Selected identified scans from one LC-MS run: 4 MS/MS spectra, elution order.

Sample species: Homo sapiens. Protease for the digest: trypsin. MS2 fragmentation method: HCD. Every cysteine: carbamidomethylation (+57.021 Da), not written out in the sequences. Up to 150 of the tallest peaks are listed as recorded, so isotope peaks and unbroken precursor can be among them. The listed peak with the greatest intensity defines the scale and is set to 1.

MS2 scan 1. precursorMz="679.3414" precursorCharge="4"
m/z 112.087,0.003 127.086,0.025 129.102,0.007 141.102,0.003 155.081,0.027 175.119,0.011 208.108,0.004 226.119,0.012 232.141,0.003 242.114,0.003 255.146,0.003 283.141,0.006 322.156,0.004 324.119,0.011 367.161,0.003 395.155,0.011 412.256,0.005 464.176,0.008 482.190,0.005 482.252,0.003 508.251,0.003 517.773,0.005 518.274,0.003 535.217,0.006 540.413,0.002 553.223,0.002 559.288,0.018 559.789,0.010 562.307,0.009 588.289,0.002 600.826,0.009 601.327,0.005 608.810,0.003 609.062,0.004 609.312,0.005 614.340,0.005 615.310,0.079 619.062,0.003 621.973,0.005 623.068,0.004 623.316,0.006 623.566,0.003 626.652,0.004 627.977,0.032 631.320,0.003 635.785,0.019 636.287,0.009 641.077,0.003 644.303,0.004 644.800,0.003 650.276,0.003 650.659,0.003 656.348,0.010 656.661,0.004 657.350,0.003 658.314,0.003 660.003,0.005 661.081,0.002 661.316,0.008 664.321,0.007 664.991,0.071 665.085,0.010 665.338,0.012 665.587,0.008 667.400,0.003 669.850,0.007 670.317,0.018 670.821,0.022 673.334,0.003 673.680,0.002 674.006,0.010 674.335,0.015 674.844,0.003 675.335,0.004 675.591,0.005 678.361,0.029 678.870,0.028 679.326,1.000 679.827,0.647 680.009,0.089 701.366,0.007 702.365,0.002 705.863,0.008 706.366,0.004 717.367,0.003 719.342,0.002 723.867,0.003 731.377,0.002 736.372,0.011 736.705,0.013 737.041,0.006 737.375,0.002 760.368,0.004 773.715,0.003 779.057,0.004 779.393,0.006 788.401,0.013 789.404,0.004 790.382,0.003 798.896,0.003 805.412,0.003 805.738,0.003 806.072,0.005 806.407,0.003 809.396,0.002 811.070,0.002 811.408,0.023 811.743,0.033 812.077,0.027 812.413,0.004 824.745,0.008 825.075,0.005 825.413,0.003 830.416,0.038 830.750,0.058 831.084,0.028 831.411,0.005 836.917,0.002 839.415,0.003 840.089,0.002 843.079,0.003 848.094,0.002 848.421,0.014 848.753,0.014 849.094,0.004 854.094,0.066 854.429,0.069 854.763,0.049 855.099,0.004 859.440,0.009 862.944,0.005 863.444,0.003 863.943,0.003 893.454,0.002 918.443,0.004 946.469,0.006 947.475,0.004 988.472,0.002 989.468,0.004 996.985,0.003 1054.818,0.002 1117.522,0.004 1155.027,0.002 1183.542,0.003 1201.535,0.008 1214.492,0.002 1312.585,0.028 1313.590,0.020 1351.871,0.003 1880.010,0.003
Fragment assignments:
175.12  y1
667.40  y6
412.26  y7 2+
562.31  y10 2+
705.86  y13 2+
798.90  y15 2+
862.94  y16 2+
717.37  y20 3+
736.37  y21 3+
779.06  y22 3+
811.41  y23 3+
830.42  y24 3+
623.07  y24 4+
854.09  y25 3+
665.09  y26 4+
155.08  b2
226.12  b3
283.14  b4
508.25  b6
790.38  y15-NH3 2+
208.11  b3-H2O
127.09  a2
255.15  a4
112.09  imm. R-NH3
623.32  y24 4+ M+1
623.57  y24 4+ M+2
665.34  y26 4+ M+1
665.59  y26 4+ M+2
706.37  y13 2+ M+1
736.71  y21 3+ M+1
737.04  y21 3+ M+2
737.38  y21 3+ M+3
779.39  y22 3+ M+1
811.74  y23 3+ M+1
812.08  y23 3+ M+2
812.41  y23 3+ M+3
830.75  y24 3+ M+1
831.08  y24 3+ M+2
831.41  y24 3+ M+3
854.43  y25 3+ M+1
854.76  y25 3+ M+2
855.10  y25 3+ M+3
863.44  y16 2+ M+1
863.94  y16 2+ M+2
Assignment: GPAGPQGPRGDKGETGEQGDRGIKGHR
Confidence in the match: 99%

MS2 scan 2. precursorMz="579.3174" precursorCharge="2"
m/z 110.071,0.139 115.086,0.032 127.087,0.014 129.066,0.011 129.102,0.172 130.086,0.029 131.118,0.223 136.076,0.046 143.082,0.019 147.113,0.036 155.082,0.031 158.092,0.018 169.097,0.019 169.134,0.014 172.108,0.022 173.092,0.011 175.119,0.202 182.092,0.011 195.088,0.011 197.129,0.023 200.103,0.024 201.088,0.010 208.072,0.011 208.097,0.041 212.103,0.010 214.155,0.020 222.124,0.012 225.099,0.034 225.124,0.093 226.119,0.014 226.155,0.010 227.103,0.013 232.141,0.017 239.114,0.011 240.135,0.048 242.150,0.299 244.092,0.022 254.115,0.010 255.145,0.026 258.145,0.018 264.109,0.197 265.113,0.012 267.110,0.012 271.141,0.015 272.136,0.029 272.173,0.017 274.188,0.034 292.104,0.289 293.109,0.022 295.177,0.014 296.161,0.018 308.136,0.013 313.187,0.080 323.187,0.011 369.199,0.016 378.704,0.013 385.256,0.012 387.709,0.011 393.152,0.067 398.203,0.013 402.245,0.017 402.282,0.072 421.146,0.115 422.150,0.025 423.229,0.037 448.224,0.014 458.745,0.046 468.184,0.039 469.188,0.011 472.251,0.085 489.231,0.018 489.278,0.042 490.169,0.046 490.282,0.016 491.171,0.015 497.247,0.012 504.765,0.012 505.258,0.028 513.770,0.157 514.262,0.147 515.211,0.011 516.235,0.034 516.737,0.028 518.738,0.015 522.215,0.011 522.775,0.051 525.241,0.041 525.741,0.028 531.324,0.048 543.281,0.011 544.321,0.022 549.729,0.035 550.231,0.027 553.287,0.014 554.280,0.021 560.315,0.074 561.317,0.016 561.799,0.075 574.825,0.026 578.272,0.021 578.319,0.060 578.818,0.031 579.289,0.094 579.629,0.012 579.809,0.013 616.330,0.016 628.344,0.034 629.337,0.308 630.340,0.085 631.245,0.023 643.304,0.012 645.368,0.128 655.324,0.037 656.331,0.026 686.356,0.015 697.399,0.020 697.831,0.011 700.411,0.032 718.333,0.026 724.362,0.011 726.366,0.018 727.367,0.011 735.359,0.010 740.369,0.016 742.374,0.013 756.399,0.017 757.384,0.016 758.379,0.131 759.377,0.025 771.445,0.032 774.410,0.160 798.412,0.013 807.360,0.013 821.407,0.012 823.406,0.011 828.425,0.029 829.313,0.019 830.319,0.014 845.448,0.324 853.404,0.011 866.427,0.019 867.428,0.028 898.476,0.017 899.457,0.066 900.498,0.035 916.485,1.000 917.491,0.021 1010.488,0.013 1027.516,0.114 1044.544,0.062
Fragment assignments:
175.12  y1
274.19  y2
402.28  y3
531.32  y4
645.37  y5
323.19  y5 2+
774.41  y6
387.71  y6 2+
845.45  y7
423.23  y7 2+
916.49  y8
458.75  y8 2+
1044.54  y9
522.78  y9 2+
242.15  b2
313.19  b3
158.09  y1-NH3
385.26  y3-NH3
628.34  y5-NH3
756.40  y6-H2O
757.38  y6-NH3
378.70  y6-H2O 2+
828.43  y7-NH3
898.48  y8-H2O
899.46  y8-NH3
1027.52  y9-NH3
513.77  y9-H2O 2+
514.26  y9-NH3 2+
225.12  b2-NH3
295.18  b3-H2O
296.16  b3-NH3
867.43  b8-NH3
214.16  a2
115.09  internal-AA-CO
143.08  internal-AA
172.11  internal-QA-CO
173.09  internal-AE-CO
200.10  internal-QA
201.09  internal-AE
240.14  internal-EK-H2O
244.09  internal-EN
258.15  internal-EK
271.14  internal-QAA
917.49  y8 M+1
Assignment: LQAAENEKVR
Confidence in the match: 99%

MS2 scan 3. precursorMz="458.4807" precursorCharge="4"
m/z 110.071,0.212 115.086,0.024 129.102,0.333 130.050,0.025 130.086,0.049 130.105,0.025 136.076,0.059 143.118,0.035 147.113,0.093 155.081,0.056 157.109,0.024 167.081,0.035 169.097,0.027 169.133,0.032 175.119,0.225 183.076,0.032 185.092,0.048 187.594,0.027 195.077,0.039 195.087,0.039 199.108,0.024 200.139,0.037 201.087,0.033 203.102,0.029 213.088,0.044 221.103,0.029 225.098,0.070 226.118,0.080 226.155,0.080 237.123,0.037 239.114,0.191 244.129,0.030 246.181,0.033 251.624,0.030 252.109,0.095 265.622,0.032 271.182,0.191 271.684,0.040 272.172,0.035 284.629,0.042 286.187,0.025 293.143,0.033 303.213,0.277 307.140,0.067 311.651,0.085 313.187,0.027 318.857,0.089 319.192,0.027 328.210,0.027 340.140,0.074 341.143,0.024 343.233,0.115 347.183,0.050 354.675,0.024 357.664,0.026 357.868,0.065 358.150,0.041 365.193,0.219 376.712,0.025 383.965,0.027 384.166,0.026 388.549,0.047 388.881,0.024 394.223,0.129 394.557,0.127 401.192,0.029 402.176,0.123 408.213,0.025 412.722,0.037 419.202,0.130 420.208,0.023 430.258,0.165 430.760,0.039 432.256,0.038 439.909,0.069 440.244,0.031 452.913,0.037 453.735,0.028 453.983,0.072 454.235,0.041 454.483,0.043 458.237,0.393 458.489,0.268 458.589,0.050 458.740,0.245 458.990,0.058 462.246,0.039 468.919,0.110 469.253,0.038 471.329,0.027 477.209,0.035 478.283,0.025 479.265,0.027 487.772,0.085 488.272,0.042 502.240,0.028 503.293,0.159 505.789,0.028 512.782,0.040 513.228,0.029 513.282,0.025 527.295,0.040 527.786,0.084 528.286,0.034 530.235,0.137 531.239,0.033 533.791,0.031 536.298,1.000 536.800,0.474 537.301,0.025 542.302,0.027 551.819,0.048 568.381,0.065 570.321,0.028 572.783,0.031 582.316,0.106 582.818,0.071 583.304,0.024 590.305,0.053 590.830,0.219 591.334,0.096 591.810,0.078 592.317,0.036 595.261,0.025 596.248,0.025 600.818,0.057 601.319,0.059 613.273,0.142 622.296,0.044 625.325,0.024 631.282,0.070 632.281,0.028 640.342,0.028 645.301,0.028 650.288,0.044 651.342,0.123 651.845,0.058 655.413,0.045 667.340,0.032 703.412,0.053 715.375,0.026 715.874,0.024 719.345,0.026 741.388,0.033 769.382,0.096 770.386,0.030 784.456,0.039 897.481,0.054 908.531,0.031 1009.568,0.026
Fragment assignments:
175.12  y1
303.21  y2
432.26  y3
503.29  y4
703.41  y6
430.26  y7 2+
487.77  y8 2+
536.30  y9 2+
357.87  y9 3+
600.82  y10 2+
651.34  y11 2+
715.38  y12 2+
239.11  b2
402.18  b3
530.24  b4
265.62  b4 2+
631.28  b5
157.11  y1-H2O
286.19  y2-NH3
527.30  y9-H2O 2+
527.79  y9-NH3 2+
591.81  y10-H2O 2+
221.10  b2-H2O
384.17  b3-H2O
613.27  b5-H2O
307.14  b5-H2O 2+
502.24  a4
453.98  parent-H2O 4+
183.08  internal-AE-H2O
185.09  internal-PD-CO
201.09  internal-AE
213.09  internal-PD
640.34  internal-PDRTVA
110.07  imm. H
136.08  imm. Y
430.76  y7 2+ M+1
454.24  parent-H2O 4+ M+1
454.48  parent-H2O 4+ M+2
488.27  y8 2+ M+1
528.29  y9-NH3 2+ M+1
531.24  b4 M+1
536.80  y9 2+ M+1
537.30  y9 2+ M+2
601.32  y10 2+ M+1
632.28  b5 M+1
651.85  y11 2+ M+1
715.87  y12 2+ M+1
Assignment: HTYQTEPDRTVAEKR
Confidence in the match: 90%

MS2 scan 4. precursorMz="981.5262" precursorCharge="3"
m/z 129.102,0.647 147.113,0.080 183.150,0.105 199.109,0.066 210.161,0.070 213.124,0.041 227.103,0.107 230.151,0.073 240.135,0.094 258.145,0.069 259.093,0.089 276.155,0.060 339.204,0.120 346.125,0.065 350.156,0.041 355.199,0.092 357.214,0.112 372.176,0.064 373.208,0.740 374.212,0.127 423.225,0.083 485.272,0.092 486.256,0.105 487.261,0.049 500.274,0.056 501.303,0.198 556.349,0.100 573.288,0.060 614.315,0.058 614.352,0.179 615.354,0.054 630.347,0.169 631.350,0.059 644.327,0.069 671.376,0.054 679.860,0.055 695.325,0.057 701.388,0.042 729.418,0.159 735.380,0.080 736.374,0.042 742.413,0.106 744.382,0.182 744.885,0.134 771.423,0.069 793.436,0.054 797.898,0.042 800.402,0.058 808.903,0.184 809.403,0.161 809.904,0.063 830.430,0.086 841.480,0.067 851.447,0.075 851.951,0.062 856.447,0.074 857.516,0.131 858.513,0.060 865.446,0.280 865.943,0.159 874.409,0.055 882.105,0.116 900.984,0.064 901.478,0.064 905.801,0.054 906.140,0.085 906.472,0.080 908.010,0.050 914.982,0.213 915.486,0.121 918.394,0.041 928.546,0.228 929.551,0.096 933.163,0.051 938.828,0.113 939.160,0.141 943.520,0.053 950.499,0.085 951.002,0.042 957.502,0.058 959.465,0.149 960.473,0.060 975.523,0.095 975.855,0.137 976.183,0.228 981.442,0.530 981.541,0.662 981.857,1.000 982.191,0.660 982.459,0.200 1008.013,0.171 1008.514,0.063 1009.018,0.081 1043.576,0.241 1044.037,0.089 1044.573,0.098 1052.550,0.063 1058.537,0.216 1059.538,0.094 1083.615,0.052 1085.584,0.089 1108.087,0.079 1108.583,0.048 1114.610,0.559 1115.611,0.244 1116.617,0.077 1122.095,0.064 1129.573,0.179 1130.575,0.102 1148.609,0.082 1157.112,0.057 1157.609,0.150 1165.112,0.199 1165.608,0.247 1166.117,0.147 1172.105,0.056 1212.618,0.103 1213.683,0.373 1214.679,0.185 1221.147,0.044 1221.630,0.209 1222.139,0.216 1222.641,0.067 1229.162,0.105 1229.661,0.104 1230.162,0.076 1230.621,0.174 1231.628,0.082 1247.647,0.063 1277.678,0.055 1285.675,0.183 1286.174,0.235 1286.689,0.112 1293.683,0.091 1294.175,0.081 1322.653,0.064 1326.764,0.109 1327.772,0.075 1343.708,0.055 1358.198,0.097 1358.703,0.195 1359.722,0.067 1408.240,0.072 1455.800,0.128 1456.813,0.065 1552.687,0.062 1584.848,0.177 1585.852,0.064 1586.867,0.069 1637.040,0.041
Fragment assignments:
147.11  y1
276.16  y2
373.21  y3
501.30  y4
630.35  y5
729.42  y6
857.52  y7
928.55  y8
1043.58  y9
1114.61  y10
1213.68  y11
1326.76  y12
1455.80  y13
1584.85  y14
1165.11  y21 2+
1229.16  y22 2+
1293.68  y23 2+
1358.20  y24 2+
905.80  y24 3+
938.83  y25 3+
357.21  b3
486.26  b4
614.35  b5
701.39  b6
830.43  b7
959.47  b8
1058.54  b9
1129.57  b10
1230.62  b11
1358.70  b12
679.86  b12 2+
744.38  b13 2+
808.90  b14 2+
865.45  b15 2+
914.98  b16 2+
950.50  b17 2+
1008.01  b18 2+
1157.11  b21 2+
1221.63  b22 2+
1285.68  b23 2+
129.10  y1-H2O
258.15  y2-H2O
355.20  y3-H2O
210.16  b2-H2O
339.20  b3-H2O
1212.62  b11-H2O
735.38  b13-H2O 2+
856.45  b15-H2O 2+
1148.61  b21-NH3 2+
975.52  parent-H2O 3+
199.11  internal-PE-CO
227.10  internal-PE
230.15  internal-TK
259.09  internal-EE
346.13  internal-SEE
372.18  internal-EEL
500.27  internal-KEEL
374.21  y3 M+1
487.26  b4 M+1
615.35  b5 M+1
631.35  y5 M+1
744.89  b13 2+ M+1
809.40  b14 2+ M+1
809.90  b14 2+ M+2
858.51  y7 M+1
865.94  b15 2+ M+1
906.14  y24 3+ M+1
906.47  y24 3+ M+2
915.49  b16 2+ M+1
929.55  y8 M+1
939.16  y25 3+ M+1
951.00  b17 2+ M+1
960.47  b8 M+1
975.86  parent-H2O 3+ M+1
976.18  parent-H2O 3+ M+2
1008.51  b18 2+ M+1
1009.02  b18 2+ M+2
1044.57  y9 M+1
1059.54  b9 M+1
1115.61  y10 M+1
1116.62  y10 M+2
1130.58  b10 M+1
1157.61  b21 2+ M+1
1165.61  y21 2+ M+1
1166.12  y21 2+ M+2
1214.68  y11 M+1
1222.14  b22 2+ M+1
1222.64  b22 2+ M+2
1229.66  y22 2+ M+1
1230.16  y22 2+ M+2
1231.63  b11 M+1
1286.17  b23 2+ M+1
1294.18  y23 2+ M+1
1327.77  y12 M+1
1456.81  y13 M+1
1585.85  y14 M+1
1586.87  y14 M+2
Assignment: KVEEKSEEVATKEELVADAKVEKPEK
Confidence in the match: 99%